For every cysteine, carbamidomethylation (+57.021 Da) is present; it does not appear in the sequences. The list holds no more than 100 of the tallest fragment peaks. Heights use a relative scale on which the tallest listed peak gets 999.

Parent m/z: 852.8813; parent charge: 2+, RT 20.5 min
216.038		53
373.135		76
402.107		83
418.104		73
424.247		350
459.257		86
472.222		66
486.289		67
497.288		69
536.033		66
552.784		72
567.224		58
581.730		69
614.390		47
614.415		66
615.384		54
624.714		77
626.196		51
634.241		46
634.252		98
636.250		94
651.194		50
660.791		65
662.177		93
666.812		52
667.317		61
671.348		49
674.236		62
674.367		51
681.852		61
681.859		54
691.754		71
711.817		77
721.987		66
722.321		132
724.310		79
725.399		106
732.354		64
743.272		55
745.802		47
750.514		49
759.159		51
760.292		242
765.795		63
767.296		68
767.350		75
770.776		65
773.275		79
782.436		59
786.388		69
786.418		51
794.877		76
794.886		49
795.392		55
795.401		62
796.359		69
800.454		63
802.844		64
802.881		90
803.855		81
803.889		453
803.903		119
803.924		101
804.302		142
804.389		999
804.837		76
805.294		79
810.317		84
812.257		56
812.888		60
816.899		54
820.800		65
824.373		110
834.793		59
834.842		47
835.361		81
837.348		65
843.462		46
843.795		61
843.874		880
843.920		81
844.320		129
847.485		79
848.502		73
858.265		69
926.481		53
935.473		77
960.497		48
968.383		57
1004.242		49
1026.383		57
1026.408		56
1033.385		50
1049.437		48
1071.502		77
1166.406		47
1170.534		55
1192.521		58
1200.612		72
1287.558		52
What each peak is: 497.288 y4 | 847.485 y7 | 424.247 y7²⁺ | 1071.502 y9 | 666.812 y11²⁺ | 373.135 b3 | 634.252 b5 | 858.265 b7 | 681.852 y12-H3PO4²⁺ | 722.321 y12-NH3²⁺ | 674.236 b6-NH3 | 760.292 b7-H3PO4 | 803.889 parent-H3PO4²⁺ | 843.874 parent-H2O²⁺ | 667.317 y11²⁺+i
Rank 1: EDQFNGS[+79.9663]PPRPQPR
Estimated confidence: 0.90
Chemical formula: C69H106N23O26P
Intensity explained: 29%
Bond coverage: 4 of 13
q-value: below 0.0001
Organism: Homo sapiens
Measured neutral mass: 1703.748 Da
Order not shown by the fragments: E1-Q3, F4-N5, G6-S7, P8-R10, P11-R14

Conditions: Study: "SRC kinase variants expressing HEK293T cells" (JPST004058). Taxonomy: Homo sapiens. Conditions of this sample: strain: HEK293T; material: cell lysate; extract: TiO2 phosphopeptide enrichment. The proteins underwent trypsin digestion.